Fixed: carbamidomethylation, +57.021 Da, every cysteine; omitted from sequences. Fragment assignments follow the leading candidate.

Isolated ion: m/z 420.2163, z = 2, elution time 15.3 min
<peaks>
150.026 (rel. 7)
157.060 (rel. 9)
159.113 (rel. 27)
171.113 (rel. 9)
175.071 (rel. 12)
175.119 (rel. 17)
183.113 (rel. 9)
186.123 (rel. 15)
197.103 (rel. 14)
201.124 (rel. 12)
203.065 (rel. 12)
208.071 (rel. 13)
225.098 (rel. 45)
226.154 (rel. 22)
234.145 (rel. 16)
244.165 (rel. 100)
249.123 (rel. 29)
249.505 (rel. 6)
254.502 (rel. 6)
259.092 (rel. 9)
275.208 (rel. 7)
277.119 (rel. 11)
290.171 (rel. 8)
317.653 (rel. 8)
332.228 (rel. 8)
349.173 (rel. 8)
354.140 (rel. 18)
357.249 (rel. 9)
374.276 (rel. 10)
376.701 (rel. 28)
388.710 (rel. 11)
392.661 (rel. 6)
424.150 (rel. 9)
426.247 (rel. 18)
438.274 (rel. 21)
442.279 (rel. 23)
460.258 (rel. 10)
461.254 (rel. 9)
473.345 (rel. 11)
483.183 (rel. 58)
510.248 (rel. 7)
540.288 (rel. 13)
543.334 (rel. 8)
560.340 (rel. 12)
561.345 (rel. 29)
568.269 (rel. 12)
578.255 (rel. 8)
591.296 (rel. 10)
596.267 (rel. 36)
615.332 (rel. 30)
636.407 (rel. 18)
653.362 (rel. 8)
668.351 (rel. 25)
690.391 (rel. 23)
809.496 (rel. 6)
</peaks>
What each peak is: 244.165 is y2, 357.249 is y3, 615.332 is y5, 376.701 is y6²⁺, 225.098 is b2, 354.140 is b3, 483.183 is b4, 596.267 is b5, 226.154 is y2-H2O, 578.255 is b5-H2O, 197.103 is a2, 568.269 is a5
Peptide: SHEEIPK
How sure: high, 95%
Formula: C36H58N10O13 | Mass error: -0.5 ppm | Bonds covered: 5 of 6 | From protein: Type 2 topoisomerase subunit A (gyrA, O67108) | Residues: 686-692 | Peptide ends: one end was not made by the enzyme | Stretches of unproven order: P6-K7

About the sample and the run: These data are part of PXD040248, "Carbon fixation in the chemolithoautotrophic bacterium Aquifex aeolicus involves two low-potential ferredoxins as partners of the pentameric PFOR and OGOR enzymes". Origin (species): Aquifex aeolicus. The sample: strain: VF5; material: cells; medium: SME mineral medium with thiosulfate under H2/CO2; time: late exponential phase; extract: total protein extract (5% SDS), S-Trap digestion. Digestion: trypsin. Instrument: Q Exactive; fragmentation: HCD.